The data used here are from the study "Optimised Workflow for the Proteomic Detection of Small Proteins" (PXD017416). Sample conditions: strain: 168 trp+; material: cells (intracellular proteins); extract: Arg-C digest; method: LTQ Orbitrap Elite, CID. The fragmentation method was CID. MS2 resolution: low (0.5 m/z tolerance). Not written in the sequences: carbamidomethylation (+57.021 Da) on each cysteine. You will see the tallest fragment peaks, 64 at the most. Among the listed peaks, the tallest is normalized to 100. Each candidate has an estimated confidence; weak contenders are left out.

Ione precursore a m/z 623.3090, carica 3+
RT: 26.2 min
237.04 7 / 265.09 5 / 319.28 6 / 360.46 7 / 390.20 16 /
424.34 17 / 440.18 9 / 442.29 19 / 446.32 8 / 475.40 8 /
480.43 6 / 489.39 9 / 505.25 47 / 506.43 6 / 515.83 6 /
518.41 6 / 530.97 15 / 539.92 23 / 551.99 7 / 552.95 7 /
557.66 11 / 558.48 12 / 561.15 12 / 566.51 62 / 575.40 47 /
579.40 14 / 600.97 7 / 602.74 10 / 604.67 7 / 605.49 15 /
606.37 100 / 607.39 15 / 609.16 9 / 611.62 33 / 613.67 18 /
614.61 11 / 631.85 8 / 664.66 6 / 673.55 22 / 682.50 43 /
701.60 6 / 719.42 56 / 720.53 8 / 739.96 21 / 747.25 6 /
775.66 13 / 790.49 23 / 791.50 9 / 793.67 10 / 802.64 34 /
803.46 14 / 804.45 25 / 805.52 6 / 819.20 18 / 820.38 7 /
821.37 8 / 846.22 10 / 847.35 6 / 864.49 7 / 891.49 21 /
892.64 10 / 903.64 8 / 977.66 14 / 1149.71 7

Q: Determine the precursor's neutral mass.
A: Taking the proton mass 1.00728 off the m/z and then multiplying by 3 gives 1866.905 Da.

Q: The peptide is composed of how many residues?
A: Residue count: 17.

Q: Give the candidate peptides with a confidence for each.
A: {"TYNDKNQLTAITDASGR": "almost certain, 99%"}

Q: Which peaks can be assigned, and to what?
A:
b2	265.09
y3	319.28
y7++	360.46
y4	390.20
y9++	446.32
b8-H2O++	480.43
b8++	489.39
y5	505.25
y5 isotope	506.43
b9-H2O++	530.97
b9++	539.92
b10-H2O++ or y11++	566.51
b10++	575.40
y6	606.37
y6 isotope	607.39
b11++	631.85
b12-H2O++	673.55
b12++	682.50
y7	719.42
y7 isotope	720.53
b13++	739.96
b14++	775.66
y8	790.49
y8 isotope	791.50
y15++	802.64
b15++	819.20
b7	864.49
y9	891.49
y9 isotope	892.64
b8	977.66
b10	1149.71

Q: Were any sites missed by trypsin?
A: Yes; the enzyme missed 1, after K5.

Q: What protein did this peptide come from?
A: tRNA nuclease WapA (wapA, Q07833), residues 1031 to 1047.

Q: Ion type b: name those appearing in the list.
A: b2, b7, b8, b9, b10, b11, b12, b13, b14 and b15.